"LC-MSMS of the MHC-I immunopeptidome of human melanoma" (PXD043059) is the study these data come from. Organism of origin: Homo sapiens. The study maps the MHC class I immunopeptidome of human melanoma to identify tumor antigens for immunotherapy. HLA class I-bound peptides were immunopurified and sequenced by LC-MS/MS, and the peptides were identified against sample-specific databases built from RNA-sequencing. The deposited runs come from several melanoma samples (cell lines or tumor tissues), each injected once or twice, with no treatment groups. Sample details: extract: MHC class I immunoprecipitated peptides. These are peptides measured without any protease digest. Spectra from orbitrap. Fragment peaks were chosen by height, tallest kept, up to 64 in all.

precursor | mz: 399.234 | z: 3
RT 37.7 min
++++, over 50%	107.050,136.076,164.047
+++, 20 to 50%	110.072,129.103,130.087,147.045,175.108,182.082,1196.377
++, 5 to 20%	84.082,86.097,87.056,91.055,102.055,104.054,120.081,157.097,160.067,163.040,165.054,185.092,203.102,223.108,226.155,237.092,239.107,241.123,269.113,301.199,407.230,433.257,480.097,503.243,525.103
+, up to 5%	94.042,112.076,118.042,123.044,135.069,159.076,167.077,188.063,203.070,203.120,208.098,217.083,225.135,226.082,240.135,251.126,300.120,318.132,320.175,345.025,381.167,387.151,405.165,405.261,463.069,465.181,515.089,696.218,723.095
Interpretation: RYLVEKPKY
Chance of being right: 85%
Could also be: n/a
Mods: none; Chemical formula: C57H90N14O14; Calculated mass: 1194.6761 Da; Backbone bonds with an ion: 4 of 8; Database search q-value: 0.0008; Protein: Actin-related protein 10 (ACTR10, Q9NZ32); Protein positions: 324-332; Taxon: Homo sapiens; Neutral mass: 1194.680 Da; Stretches of unproven order: R1-Y2, V4-K6, P7-K8
Annotation: y1 = 182.08, y3 = 407.23, b2 = 320.18, b3 = 433.26, a3 = 405.26, imm(K-NH3) = 84.08, imm(L/I) = 86.10, imm(E) = 102.06, imm(Y) = 136.08